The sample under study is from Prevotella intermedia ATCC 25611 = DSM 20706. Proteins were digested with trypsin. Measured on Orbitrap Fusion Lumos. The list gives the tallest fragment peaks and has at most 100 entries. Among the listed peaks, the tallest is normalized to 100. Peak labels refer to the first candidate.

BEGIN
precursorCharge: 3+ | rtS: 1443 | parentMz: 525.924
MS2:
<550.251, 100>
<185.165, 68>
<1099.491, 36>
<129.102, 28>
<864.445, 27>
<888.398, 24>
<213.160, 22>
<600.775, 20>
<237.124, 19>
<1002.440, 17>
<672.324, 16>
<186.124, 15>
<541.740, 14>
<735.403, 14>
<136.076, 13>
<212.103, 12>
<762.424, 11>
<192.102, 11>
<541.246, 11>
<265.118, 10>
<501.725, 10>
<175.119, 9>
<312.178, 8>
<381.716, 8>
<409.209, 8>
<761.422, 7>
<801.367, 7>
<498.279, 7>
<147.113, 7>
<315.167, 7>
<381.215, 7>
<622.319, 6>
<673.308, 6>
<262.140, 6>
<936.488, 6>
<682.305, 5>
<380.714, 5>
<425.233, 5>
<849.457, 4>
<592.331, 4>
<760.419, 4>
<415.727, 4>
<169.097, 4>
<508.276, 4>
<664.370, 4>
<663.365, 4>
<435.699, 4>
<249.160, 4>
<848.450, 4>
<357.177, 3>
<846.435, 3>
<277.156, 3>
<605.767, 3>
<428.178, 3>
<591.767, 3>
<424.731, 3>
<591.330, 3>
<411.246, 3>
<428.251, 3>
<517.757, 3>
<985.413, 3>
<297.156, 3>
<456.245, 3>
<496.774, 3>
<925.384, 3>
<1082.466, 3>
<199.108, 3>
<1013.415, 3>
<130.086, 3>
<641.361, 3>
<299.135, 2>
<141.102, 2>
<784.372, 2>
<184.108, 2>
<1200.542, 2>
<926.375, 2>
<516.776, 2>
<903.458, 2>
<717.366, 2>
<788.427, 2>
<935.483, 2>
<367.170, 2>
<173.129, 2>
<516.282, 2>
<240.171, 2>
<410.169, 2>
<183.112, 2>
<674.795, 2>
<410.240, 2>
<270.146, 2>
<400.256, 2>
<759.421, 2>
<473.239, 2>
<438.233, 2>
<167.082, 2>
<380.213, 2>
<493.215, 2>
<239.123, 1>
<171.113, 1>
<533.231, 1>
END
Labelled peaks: {"y1": 175.119, "y2": 312.178, "y3": 411.246, "y4": 498.279, "y5": 672.324, "y6": 801.367, "y7": 888.398, "y8": 1002.440, "y8++": 501.725, "y9": 1099.491, "y9++": 550.251, "y10": 1200.542, "y10++": 600.775, "y11++": 682.305, "b2": 213.160, "y7-H2O++": 435.699, "y8-NH3": 985.413, "y8-NH3++": 493.215, "y9-NH3": 1082.466, "y9-H2O++": 541.246, "y9-NH3++": 541.740, "y10-H2O++": 591.767, "y11-H2O++": 673.308, "a2": 185.165, "internal-TP-CO": 171.113, "internal-PN-CO": 184.108, "internal-TP": 199.108, "internal-PN": 212.103, "internal-YT-CO": 237.124, "internal-IY-CO": 249.160, "internal-YT": 265.118, "internal-IY": 277.156, "internal-PNS": 299.135, "internal-PNSE": 428.178, "imm(Y)": 136.076}
Match: VIYTPNSEC(+71.04)SVHR (probable)
Modified residues: propionamide on C9
Calculated mass: 1574.7511 Da
Explained intensity: 61%
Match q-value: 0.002
Observed mass: 1574.750 Da
Residues whose order the peaks leave open: V1-I2